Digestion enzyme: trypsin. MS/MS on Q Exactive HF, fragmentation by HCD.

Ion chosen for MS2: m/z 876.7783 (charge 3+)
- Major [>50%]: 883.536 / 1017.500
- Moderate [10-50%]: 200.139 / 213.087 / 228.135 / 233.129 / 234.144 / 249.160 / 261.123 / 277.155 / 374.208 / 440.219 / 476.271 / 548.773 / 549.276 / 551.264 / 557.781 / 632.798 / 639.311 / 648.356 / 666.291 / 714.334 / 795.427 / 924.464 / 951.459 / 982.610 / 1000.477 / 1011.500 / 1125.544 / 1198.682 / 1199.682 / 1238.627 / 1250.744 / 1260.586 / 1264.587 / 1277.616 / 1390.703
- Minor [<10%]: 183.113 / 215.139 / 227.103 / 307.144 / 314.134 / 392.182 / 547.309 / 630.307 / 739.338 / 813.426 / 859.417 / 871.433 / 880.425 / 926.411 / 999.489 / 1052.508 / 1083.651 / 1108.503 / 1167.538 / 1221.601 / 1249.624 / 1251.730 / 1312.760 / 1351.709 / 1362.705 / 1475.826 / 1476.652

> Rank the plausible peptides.
QVFERDLEPYIINSEFTALESK (99%)

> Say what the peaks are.
200.139 [a2]; 227.103 [internal EP]; 228.135 [b2]; 233.129 [internal PY-CO]; 234.144 [y2]; 249.160 [internal YI-CO]; 261.123 [internal PY]; 277.155 [internal YI]; 374.208 [internal PYI]; 476.271 [y4]; 547.309 [y5]; 548.773 [b9-H2O++]; 549.276 [b9-H2O++ isotope]; 557.781 [b9++]; 630.307 [b10-H2O++]; 639.311 [b10++]; 648.356 [y6]; 795.427 [y7]; 871.433 [b7-NH3]; 924.464 [y8]; 999.489 [b8-H2O]; 1000.477 [b8-NH3]; 1011.500 [y9]; 1017.500 [b8]; 1125.544 [y10]; 1221.601 [y11-NH3]; 1238.627 [y11]; 1249.624 [a10]; 1260.586 [b10-NH3]; 1277.616 [b10]; 1351.709 [y12]; 1362.705 [a11]; 1390.703 [b11]

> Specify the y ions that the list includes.
y2, y4, y5, y6, y7, y8, y9, y10, y11 and y12.